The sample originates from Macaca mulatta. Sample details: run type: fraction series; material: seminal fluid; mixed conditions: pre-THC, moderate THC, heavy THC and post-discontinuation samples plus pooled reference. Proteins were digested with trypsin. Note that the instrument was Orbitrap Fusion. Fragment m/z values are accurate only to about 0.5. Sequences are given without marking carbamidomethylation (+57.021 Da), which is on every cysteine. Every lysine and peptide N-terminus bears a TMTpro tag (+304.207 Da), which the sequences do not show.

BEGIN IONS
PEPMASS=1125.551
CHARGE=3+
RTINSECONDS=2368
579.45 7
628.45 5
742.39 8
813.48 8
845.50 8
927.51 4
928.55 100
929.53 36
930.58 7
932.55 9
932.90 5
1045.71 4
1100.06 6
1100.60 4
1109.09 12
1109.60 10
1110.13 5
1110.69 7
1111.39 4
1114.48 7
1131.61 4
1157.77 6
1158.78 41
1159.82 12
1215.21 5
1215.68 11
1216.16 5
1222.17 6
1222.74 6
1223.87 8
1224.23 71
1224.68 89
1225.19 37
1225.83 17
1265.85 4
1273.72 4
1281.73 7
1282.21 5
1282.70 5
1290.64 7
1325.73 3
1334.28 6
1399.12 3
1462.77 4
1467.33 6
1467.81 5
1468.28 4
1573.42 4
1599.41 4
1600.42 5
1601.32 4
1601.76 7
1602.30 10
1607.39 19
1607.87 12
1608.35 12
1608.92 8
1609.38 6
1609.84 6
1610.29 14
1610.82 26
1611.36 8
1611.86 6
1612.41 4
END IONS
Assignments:
b6	928.55
y19++	1224.23
y7	1158.78
b6 isotope	929.53
b18++	1109.09
y7 isotope	1159.82
y5	932.55
b5	813.48
y4	845.50
b4	742.39
y2	579.45
y20++	1281.73
b8	1114.48
y24++	1467.33
b22++	1334.28
b20++	1222.17
b3	628.45
y8	1273.72
y6	1045.71
b21++	1265.85
b24++	1462.77
First choice: HGENAN(+0.98)GESGQSTNREQDLLSHEQK
Match confidence: 80%
Could also be: HGENANGESGQSTN(+0.98)REQDLLSHEQK (confidence 5%); HGENANGESGQSTNREQ(+0.98)DLLSHEQK (confidence 5%)
Precursor neutral mass: 3373.631 Da